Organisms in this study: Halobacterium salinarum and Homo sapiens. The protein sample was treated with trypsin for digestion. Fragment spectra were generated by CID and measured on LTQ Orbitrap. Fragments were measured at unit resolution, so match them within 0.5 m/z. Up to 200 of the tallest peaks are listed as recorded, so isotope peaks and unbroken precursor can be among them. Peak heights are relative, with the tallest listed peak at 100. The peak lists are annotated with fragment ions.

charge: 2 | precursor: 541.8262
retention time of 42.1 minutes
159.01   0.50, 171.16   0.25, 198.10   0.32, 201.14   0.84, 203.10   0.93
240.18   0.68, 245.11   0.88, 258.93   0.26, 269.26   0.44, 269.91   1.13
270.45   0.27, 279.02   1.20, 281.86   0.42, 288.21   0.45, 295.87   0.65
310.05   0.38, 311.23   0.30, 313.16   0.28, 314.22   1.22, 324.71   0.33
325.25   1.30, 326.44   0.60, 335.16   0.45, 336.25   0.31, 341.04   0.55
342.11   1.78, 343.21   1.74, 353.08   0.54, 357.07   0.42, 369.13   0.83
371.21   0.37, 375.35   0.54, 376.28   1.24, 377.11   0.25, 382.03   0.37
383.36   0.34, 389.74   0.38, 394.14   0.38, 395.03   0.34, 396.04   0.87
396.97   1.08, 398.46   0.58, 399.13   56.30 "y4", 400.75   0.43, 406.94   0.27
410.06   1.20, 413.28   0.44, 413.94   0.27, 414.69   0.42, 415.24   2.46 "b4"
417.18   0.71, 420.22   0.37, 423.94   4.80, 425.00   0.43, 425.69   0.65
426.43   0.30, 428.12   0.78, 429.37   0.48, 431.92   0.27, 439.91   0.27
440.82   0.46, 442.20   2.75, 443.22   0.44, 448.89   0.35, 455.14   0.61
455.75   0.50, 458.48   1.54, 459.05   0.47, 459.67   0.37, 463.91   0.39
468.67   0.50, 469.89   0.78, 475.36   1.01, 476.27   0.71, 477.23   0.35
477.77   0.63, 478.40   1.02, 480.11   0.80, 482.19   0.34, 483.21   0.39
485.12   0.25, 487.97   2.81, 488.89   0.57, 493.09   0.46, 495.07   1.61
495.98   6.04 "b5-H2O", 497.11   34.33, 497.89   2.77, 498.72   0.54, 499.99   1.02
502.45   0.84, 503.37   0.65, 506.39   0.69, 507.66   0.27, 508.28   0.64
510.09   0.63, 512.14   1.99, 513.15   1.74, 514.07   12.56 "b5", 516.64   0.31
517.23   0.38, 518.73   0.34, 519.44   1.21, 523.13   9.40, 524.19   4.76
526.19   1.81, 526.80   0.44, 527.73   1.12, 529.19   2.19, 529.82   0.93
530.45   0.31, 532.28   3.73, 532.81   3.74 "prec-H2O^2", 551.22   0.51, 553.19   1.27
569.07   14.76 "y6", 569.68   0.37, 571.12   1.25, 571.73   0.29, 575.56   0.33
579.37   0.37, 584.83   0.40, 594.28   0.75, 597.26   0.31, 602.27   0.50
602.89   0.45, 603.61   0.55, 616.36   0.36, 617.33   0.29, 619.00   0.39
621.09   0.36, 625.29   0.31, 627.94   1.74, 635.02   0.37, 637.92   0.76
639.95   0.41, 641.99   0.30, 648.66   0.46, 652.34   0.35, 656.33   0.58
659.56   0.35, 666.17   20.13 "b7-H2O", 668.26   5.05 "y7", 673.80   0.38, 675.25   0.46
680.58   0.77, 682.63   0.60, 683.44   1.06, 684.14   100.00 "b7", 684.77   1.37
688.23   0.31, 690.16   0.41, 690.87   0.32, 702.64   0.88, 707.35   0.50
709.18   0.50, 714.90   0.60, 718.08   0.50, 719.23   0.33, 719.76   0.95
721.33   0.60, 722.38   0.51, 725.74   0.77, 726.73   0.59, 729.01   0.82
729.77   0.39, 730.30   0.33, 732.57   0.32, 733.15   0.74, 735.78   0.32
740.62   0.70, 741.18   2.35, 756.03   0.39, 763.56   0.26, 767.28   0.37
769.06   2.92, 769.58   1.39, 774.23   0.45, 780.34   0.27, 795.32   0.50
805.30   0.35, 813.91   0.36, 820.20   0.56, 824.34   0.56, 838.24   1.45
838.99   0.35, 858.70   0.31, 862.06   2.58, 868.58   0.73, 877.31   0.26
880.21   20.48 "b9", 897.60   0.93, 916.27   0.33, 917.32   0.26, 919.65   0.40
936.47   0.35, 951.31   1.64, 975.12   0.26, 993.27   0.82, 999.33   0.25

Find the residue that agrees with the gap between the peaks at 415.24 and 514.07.
The gap is 98.83, which matches valine (V), residue mass 99.07.

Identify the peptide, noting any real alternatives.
{"EAITVGIPVIA": "99%"}

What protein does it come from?
Small ribosomal subunit protein uS2 (rps2, P57713, Halobacterium salinarum), residues 184 to 194.

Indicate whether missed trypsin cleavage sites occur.
None were missed.

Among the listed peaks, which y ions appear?
y4, y6 and y7.